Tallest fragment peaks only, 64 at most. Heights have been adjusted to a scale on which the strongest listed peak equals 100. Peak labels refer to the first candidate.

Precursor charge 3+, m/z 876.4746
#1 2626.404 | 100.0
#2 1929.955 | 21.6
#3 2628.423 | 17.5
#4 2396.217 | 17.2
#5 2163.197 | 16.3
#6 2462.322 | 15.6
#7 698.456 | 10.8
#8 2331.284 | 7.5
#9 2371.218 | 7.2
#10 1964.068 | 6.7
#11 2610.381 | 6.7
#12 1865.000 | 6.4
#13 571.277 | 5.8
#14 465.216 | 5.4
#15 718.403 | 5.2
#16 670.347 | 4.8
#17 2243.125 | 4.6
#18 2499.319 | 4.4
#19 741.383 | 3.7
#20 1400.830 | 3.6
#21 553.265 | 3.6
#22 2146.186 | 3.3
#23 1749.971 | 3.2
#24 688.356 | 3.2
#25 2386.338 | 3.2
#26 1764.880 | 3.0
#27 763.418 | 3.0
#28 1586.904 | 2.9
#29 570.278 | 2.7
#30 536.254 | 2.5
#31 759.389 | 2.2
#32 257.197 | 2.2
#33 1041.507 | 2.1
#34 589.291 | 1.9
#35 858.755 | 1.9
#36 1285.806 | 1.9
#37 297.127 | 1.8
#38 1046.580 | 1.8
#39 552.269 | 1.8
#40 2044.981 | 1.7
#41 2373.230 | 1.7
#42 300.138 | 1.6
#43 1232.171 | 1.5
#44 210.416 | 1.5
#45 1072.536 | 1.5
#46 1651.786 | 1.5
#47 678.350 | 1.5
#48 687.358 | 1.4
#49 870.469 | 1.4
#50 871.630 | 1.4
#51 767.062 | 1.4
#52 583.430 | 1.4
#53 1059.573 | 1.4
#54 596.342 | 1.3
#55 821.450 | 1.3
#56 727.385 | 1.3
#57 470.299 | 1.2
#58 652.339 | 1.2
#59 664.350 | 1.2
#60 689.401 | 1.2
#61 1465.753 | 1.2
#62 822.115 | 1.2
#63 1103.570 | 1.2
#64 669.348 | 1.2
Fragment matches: 297.13 = y2, 465.22 = y4, 536.25 = y5, 664.35 = y6, 763.42 = y7, 1041.51 = y9, 1929.96 = y16, 2044.98 = y17, 1072.54 = y18 2+, 2243.13 = y19, 2371.22 = y20, 2499.32 = y21, 257.20 = b2, 583.43 = b5, 698.46 = b6, 1285.81 = b11, 1400.83 = b12, 1586.90 = b13, 1749.97 = b14, 1865.00 = b15, 1964.07 = b16, 1046.58 = b17 2+, 2163.20 = b18, 2331.28 = b20, 2462.32 = b21, 2146.19 = b18-NH3, 870.47 = prec-H2O 3+, 300.14 = internal-PAM
Candidates, best first:
  KKKVVDPFSKKDWYDVKAPAMF - 99%
Molecular formula: C125H191N29O31S | Precursor mass error: +1.5 ppm | Backbone bonds with an ion: 16 of 21 | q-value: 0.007 | Protein match: Small ribosomal subunit protein eS1 (RPS3A, P61247) | Observed mass: 2626.402 Da

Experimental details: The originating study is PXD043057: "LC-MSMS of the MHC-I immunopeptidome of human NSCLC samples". The sample under study is from Homo sapiens. The sample: material: lung tumor tissue; clinical group: non-small cell lung carcinoma; extract: MHC class I immunoprecipitation (W6/32), eluted peptides. Note that the peptides were measured with no protease digestion. The data come from orbitrap.